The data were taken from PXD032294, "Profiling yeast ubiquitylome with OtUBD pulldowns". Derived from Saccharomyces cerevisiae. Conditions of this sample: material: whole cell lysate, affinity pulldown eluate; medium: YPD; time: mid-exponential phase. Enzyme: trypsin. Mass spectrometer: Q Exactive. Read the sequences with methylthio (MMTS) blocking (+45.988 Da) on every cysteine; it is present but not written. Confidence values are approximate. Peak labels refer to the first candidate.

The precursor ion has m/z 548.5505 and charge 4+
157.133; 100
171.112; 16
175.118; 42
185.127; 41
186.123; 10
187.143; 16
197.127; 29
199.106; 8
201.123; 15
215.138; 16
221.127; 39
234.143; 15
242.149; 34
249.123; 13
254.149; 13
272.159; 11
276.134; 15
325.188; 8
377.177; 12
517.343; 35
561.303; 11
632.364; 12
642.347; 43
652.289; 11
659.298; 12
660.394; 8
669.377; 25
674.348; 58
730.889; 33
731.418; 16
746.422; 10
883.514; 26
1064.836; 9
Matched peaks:
| m/z | ion |
|---|---|
| 157.133 | a2 |
| 674.348 | y11²⁺ |
| 642.347 | y11-CH4SO²⁺ |
| 175.118 | y1 |
| 185.127 | b2 |
| 221.127 | int TF-CO |
| 517.343 | y4 |
| 242.149 | b3 |
| 197.127 | int IT-H2O |
| 215.138 | int IT |
| 171.112 | int LG |
| 187.143 | int IT-CO |
| 276.134 | int FQ |
| 249.123 | int TF |
| 254.149 | int GIT-H2O |
| 632.364 | y5 |
| 377.177 | int TFQ |
| 561.303 | y9²⁺ |
| 272.159 | int GIT |
Possible sequences: {"ALGITFQLPEM[Oxidation]DKVDITKR": 0.99}
Molecular formula: C97H163N25O30S
Precursor mass error: +0.5 ppm
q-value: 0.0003
Species: Saccharomyces cerevisiae
Precursor neutral mass: 2190.173 Da
Order not shown by the fragments: A1-L2, I4-L8, P9-E10, M11-V14, I16-K18